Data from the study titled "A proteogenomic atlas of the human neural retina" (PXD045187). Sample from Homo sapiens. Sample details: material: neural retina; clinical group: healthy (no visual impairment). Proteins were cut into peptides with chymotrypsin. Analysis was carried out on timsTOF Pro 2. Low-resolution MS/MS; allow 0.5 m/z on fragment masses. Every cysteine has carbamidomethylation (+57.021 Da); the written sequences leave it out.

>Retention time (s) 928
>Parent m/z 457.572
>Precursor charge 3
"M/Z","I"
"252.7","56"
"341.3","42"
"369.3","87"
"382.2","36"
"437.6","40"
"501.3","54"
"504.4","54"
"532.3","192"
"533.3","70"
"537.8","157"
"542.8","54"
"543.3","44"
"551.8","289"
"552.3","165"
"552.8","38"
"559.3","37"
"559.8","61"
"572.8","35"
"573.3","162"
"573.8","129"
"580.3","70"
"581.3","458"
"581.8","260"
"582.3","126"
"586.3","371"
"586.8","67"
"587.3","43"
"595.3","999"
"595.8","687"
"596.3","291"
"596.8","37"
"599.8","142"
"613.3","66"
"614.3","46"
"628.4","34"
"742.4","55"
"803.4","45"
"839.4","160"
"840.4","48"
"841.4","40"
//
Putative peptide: IRVYPERSTSY
Match probability: 99%
Molecular formula: C61H95N17O19; Calculated mass: 1369.6990 Da; Bond coverage: 6 of 10; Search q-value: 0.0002; Stretches of unproven order: I1-V3, R7-S8, T9-S10
Fragment annotation:
341.3 → a3
369.3 → b3
501.3 → b8++
504.4 → a4
532.3 → b4
533.3 → b4 M+1
586.3 → b10-H2O++
595.3 → b10++
613.3 → y5
742.4 → y6
839.4 → y7
840.4 → y7 M+1